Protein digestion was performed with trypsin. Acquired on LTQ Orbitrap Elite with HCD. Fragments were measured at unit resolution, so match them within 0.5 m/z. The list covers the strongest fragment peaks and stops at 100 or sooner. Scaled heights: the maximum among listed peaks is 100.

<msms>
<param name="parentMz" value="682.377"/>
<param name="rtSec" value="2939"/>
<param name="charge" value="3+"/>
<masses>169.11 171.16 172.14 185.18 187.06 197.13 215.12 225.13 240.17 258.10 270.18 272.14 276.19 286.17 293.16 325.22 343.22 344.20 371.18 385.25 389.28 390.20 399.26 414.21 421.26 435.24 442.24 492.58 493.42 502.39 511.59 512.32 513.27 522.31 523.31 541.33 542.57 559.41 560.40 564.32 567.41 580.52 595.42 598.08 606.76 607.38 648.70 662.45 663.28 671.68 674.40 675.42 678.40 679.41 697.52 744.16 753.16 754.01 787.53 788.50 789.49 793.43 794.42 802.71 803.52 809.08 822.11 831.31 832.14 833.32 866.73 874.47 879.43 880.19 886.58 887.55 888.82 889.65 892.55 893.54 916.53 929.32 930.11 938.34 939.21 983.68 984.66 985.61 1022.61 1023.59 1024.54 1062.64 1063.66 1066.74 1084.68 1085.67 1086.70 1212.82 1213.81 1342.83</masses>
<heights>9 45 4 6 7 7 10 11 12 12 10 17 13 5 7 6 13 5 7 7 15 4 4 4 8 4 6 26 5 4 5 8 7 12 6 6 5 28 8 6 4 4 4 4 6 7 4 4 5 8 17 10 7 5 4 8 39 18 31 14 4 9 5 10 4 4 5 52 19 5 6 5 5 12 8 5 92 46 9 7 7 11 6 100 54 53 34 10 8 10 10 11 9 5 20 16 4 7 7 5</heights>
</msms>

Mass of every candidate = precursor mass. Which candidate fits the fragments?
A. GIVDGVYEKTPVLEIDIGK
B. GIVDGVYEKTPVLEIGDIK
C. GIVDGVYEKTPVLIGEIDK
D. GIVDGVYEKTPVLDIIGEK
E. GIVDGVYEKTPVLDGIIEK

(E)
Counting the matched b and y ions gives 23 for A, 24 for B, 24 for C, 26 for D and 28 for E.

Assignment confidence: almost certain, 99%
Fragment matches: 938.34: y17++, 888.82: y16++, 983.68: y9, 831.31: y15++, 171.16: b2, 753.16: y13++, 984.66: y9 M+1, 787.53: y7, 559.41: y5, 492.58: y9++, 1084.68: y10, 674.40: y6, 1085.67: y10 M+1, 389.28: y3, 788.50: y7 M+1, 276.19: y2, 258.10: y2-H2O, 1062.64: b10, 270.18: b3, 802.71: y14++, 1063.66: b10 M+1, 886.58: y8, 560.40: y5 M+1, 671.68: y12++, 385.25: b4, 1212.82: y11, 1213.81: y11 M+1, 442.24: b5, 887.55: y8 M+1, 390.20: y3 M+1, 580.52: b11++, 502.39: y4